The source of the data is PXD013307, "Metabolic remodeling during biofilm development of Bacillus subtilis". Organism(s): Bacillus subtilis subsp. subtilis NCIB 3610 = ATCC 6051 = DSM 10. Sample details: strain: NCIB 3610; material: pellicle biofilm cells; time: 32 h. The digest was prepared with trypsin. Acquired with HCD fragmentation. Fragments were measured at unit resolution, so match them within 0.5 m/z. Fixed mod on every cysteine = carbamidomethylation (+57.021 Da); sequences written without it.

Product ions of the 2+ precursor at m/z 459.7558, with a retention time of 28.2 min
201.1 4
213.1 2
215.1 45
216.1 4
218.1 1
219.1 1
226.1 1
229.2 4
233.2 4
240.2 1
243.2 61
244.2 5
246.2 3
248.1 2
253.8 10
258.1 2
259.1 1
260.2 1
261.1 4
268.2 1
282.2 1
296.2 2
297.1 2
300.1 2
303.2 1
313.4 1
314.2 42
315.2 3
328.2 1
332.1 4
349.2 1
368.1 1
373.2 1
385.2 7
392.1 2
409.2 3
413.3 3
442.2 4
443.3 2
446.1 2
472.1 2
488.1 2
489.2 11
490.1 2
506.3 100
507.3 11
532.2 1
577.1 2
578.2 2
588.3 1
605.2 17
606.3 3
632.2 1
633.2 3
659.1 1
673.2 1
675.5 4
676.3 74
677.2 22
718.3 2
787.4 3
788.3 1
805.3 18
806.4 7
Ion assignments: {"y2+": 246.2, "y3+": 409.2, "y4+": 506.3, "y4++": 253.8, "y5+": 605.2, "y6+": 676.3, "y7+": 805.3, "b2+": 243.2, "b3+": 314.2, "b4+": 413.3, "y2-NH3+": 229.2, "y3-NH3+": 392.1, "y4-NH3+": 489.2, "y7-H2O+": 787.4, "a2+": 215.1, "a4+": 385.2, "y4-NH3+ isotope": 490.1, "y4+ isotope": 507.3, "y5+ isotope": 606.3, "y6+ isotope": 677.2, "y7-H2O+ isotope": 788.3, "y7+ isotope": 806.4}
What it could be:
1. LEAVPYAR: very high, 99%
Modifications: none
Calculated mass: 917.4971 Da
Precursor error: -0.0 ppm
Explained intensity: 84%
Bond coverage: 6 of 7
Protein match: General stress protein 16O (yocK, P80872)
Location: 101-108
Organism: Bacillus subtilis
Measured neutral mass: 917.497 Da
Residues the ladder does not order: A7-R8